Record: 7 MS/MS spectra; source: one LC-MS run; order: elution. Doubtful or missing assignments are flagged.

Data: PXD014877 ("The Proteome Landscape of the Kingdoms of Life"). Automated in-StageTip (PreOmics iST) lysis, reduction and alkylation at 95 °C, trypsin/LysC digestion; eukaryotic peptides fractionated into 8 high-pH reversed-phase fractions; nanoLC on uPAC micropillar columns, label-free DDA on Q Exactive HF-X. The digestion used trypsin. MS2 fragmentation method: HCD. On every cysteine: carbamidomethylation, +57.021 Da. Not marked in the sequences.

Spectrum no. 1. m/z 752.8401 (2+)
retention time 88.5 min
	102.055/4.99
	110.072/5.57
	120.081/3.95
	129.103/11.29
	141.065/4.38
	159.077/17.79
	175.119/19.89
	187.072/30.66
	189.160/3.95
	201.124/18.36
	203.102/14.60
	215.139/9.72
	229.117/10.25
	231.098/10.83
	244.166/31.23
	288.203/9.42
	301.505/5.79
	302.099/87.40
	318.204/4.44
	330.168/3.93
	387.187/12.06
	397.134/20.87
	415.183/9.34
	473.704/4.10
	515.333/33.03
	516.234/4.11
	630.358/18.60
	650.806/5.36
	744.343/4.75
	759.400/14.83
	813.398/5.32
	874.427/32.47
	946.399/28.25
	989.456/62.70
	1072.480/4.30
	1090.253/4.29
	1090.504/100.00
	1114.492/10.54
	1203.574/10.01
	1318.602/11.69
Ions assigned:
175.119,y1 +R
288.203,y2 +I
515.333,y5 +GGI
630.358,y6 +D
759.400,y7 +E
874.427,y8 +D
989.456,y9 +D
1090.504,y10 +T
1318.602,y12 +DL
187.072,b2 +GE
302.099,b3 +D
415.183,b4 +L
516.234,b5 +T
650.806,y12-H2O²⁺
159.077,a2
387.187,a4
201.124,int(DL-CO)
215.139,int(LT)
229.117,int(DL)
330.168,int(DLT)
102.055,imm E
What it could be:
1. GEDLTDDEDGGIIR, probability 99%
Modifications: none; Calculated monoisotopic mass: 1503.6689 Da; Precursor error: -2.2 ppm; Backbone bonds with an ion: 10 of 13; Residues the ladder does not order: G1-E2, G10-I12

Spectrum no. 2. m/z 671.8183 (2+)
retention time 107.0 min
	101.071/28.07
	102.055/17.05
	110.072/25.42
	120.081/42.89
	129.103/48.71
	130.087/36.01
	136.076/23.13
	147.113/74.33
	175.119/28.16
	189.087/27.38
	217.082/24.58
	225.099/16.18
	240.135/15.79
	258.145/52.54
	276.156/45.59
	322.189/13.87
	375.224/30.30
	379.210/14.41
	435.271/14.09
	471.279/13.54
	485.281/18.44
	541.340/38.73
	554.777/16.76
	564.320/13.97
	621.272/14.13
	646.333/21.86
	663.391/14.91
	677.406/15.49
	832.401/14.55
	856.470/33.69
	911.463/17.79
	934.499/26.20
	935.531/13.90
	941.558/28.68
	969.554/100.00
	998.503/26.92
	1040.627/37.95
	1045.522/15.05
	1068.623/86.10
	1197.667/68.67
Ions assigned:
175.119,y1 +R
322.189,y2 +F
435.271,y3 +L
564.320,y4 +E
677.406,y5 +L
911.463,y7 +SM[Oxidation]
998.503,y8 +S
217.082,b2 +SE
934.499,y8-CH4SO
554.777,y9-H2O²⁺
189.087,a2
101.071,imm Q
102.055,imm E
120.081,imm F
What it could be:
1. SEQSSM[Oxidation]LELFR, probability 99%
Modifications: oxidation on M6; Calculated monoisotopic mass: 1341.6235 Da; Precursor error: -1.1 ppm; Backbone bonds with an ion: 8 of 10; Residues the ladder does not order: S1-E2, S5-M6
Probable co-eluting peptide: FDNLRPLIVEK (2+, m/z 672.39): y1 147.113, y2 276.156, y3 375.224, b5 646.333, b7 856.470, b8 969.554, b9 1068.623, b10 1197.667

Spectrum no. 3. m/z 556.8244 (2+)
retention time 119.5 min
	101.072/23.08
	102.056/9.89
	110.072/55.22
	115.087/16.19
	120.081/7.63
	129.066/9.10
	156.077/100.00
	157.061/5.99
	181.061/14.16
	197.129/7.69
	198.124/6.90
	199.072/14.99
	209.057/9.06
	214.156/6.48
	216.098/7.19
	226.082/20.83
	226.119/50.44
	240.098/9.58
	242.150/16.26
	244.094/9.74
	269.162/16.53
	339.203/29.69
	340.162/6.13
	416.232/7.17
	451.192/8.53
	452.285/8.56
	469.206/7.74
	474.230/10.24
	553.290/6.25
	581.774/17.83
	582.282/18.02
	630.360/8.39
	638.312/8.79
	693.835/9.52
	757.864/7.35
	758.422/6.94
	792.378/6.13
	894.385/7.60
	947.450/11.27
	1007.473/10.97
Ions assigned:
630.360,y5
758.422,y6 +Q
242.150,b3 +LGA
214.156,a3
101.072,imm Q
What it could be:
1. LGALQLINDR, probability 75%
2. IQIQNIDIR, probability 15%
The fragments do not clearly separate these candidates.

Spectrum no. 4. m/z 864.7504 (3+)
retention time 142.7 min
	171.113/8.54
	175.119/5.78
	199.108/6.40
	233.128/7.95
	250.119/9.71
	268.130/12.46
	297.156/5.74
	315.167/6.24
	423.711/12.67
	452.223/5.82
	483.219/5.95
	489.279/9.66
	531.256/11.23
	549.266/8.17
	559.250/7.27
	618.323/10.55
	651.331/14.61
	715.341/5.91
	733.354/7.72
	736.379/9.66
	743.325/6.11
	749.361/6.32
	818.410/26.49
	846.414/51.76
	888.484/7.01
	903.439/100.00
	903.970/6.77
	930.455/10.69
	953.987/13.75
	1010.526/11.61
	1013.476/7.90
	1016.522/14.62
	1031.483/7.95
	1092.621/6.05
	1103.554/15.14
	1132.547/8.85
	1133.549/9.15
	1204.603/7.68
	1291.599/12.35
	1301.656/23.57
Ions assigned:
175.119,y1 +R
489.279,y5
618.323,y6 +E
749.361,y7 +M
846.414,y8 +P
423.711,y8²⁺
903.439,y9 +G
452.223,y9²⁺
1016.522,y10 +I
1103.554,y11 +S
1204.603,y12 +T
1301.656,y13 +P
651.331,y13²⁺
930.455,y19²⁺
315.167,b3 +ISN
549.266,b5 +FS
733.354,b7 +PS
1031.483,b11
1291.599,b13 +PY
297.156,b3-H2O
531.256,b5-H2O
715.341,b7-H2O
1013.476,b11-H2O
171.113,int(IG)
199.108,int(PT)
483.219,int(PSPGGS)
559.250,int(PGGSPY)
What it could be:
1. ISNFSPSPGGSPYPTSIGPMESGGLR, probability 99%
Modifications: none; Calculated monoisotopic mass: 2591.2326 Da; Precursor error: -1.2 ppm; Backbone bonds with an ion: 14 of 25; Residues the ladder does not order: I1-N3, F4-S5, P6-S7, P8-S11, P12-Y13, S22-L25

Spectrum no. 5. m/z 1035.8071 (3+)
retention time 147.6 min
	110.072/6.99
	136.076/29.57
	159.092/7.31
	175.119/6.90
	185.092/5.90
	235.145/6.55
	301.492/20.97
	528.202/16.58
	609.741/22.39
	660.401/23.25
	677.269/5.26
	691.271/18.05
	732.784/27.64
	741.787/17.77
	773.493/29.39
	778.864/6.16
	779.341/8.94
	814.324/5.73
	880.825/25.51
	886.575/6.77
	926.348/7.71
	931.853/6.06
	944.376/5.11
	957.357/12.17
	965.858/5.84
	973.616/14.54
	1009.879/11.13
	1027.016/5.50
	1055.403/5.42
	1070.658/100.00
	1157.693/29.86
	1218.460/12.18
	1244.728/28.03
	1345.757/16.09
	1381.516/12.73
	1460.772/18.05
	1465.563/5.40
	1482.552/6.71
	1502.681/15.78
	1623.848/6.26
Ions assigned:
175.119,y1 +R
660.401,y6
773.493,y7 +L
886.575,y8 +I
973.616,y9 +S
1070.658,y10 +P
1157.693,y11 +S
1244.728,y12 +S
1345.757,y13 +T
1460.772,y14 +D
1623.848,y15 +Y
926.348,b7
1055.403,b8 +E
528.202,b8²⁺
1218.460,b9 +Y
609.741,b9²⁺
1381.516,b10 +Y
691.271,b10²⁺
1482.552,b11 +T
741.787,b11²⁺
880.825,b13²⁺ +YD
1465.563,b11-NH3
732.784,b11-H2O²⁺
814.324,b12-H2O²⁺
965.858,b15-H2O²⁺
1009.879,b16-NH3²⁺
185.092,int(SP)
110.072,imm H
136.076,imm Y
What it could be:
1. SCHQFEHEYYTYDTSSPSILTLTAVR, probability 90%
Modifications: only the fixed ones; Calculated monoisotopic mass: 3104.4186 Da; Precursor error: -6.1 ppm; Backbone bonds with an ion: 15 of 25; Residues the ladder does not order: S1-H7, T21-V25

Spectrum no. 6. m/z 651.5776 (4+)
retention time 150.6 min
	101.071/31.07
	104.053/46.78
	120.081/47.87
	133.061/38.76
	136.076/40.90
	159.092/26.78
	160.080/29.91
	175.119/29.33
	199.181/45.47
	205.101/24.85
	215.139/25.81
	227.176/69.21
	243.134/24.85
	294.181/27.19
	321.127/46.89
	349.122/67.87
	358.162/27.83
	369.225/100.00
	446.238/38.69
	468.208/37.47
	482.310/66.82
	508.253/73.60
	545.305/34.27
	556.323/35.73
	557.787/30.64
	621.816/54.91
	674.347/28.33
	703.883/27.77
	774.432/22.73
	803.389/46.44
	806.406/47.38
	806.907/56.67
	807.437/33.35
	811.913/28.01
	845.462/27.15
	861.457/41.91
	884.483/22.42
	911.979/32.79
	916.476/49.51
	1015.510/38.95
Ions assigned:
446.238,y4
545.305,y5 +V
674.347,y6 +E
803.389,y7 +E
916.476,y8 +L
508.253,b9²⁺
557.787,b10²⁺ +V
621.816,b11²⁺ +Q
358.162,int(EEV)
101.071,imm Q
104.053,imm M
What it could be:
1. LHAHNAELEVQMSQVLEEVGNQK, probability 90%
Modifications: none; Calculated monoisotopic mass: 2602.2809 Da; Precursor error: +0.1 ppm; Backbone bonds with an ion: 8 of 22; Residues the ladder does not order: L1-E9, M12-V15, G20-K23

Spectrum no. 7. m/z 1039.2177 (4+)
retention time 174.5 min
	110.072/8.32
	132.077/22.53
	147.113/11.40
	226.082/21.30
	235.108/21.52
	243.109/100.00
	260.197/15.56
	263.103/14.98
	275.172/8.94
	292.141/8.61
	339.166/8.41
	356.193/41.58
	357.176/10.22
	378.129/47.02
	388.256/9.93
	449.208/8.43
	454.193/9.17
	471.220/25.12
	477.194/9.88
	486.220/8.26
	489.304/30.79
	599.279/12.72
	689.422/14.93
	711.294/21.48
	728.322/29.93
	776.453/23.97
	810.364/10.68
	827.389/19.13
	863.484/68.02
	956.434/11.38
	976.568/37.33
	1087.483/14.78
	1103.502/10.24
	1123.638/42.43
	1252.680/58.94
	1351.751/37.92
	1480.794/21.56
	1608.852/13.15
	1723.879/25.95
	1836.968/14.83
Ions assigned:
147.113,y1 +K
275.172,y3 +GA
449.208,y14³⁺
263.103,b2 +DF
378.129,b3 +D
477.194,b4 +V
711.294,b6 +YA
235.108,a2
110.072,imm H
What it could be:
1. DFDVYAIAPGHPLMPDFFLDAETDMTESHGASQASDGAK, probability 60%